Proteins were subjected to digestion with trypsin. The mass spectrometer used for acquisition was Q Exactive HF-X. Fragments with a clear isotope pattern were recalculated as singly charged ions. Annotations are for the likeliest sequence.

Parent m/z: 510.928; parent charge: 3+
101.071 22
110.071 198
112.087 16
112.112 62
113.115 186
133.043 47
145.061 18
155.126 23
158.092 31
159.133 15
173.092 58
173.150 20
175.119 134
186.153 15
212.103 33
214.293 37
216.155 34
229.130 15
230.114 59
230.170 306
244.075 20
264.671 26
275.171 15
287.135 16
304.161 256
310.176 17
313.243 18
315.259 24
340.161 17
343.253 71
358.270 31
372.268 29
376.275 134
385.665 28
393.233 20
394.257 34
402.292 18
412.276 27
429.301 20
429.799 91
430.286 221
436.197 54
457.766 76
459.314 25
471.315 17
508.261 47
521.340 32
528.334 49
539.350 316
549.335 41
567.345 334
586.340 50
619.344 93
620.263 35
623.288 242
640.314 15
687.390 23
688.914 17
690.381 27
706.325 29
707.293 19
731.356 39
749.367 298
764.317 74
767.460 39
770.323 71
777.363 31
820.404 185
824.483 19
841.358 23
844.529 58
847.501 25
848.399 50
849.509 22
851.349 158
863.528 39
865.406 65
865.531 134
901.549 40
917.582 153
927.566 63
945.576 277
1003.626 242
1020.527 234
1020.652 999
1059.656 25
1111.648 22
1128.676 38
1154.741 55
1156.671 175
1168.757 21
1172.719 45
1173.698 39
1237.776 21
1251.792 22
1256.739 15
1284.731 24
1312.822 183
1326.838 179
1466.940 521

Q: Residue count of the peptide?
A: The peptide has 13 residues.

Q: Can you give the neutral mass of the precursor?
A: Mass (neutral) 1529.762 Da, computed as (m/z − 1.00728) × 3.

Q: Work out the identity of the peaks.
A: 110.071 [H immonium], 112.087 [R-NH3 immonium], 158.092 [y1-NH3], 175.119 [y1], 230.170 [intact tag], 275.171 [b3-H2O^2+], 287.135 [y2-NH3], 304.161 [y2], 315.259 [a1], 343.253 [b1], 402.292 [a2], 412.276 [b2-H2O], 430.286 [b2], 539.350 [a3], 549.335 [b3-H2O], 567.345 [b3], 620.263 [y6], 707.293 [y7], 764.317 [y8], 767.460 [b5], 824.483 [b6], 851.349 [y9]

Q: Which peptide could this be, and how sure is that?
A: [TMT6plex]-ISHLSGSGSGDER
Estimated confidence: very strong, 99%

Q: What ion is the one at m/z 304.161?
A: mz=304.161; ion=y2; description=the last 2 residues (ER), charge 1+

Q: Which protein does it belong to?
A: RNA-binding protein 15 (RBM15, Q96T37), residues 204 to 216.

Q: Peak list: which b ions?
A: b1, b2, b3, b5 and b6.